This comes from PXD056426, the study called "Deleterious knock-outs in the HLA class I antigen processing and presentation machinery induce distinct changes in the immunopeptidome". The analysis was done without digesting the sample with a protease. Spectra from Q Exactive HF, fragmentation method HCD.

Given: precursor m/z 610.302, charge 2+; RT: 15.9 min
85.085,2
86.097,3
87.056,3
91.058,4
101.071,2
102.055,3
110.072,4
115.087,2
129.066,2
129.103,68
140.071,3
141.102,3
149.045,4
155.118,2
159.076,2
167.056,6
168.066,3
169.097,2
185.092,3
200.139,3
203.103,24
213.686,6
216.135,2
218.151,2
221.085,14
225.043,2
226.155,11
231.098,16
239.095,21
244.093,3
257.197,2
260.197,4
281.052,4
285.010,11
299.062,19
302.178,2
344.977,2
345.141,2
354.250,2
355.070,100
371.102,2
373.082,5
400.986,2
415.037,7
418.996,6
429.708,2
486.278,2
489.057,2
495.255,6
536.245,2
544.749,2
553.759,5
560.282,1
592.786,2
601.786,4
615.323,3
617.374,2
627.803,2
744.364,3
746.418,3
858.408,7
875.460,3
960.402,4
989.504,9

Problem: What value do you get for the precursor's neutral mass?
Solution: Computed: 1218.589 Da. Method: (m/z − 1.00728) × 2.

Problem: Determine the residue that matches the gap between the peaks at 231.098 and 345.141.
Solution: That is a gap of 114.043, so it matches asparagine (N) (residue mass 114.043).

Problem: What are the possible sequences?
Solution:
1. TENEERNSKL 0.99

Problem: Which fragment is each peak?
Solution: imm(L/I) at 86.10 | imm(N) at 87.06 | imm(E) at 102.06 | a2 at 203.10 | b2 at 231.10 | y2 at 260.20 | b3 at 345.14 | y8++ at 495.26 | b9-NH3++ at 536.25 | b9++ at 544.75 | precursor-NH3++ at 601.79 | y5 at 617.37 | y6 at 746.42 | y7 at 875.46 | b8 at 960.40 | y8 at 989.50

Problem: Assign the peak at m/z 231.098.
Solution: The annotation at m/z 231.098 is b2, which stands for the first 2 residues (TE), charge 1+.

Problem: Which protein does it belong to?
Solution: Mitochondrial nucleoid-associated protein 1 (MTNAP1, Q9BSJ5), residues 72 to 81.

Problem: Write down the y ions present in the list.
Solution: y2, y5, y6, y7 and y8.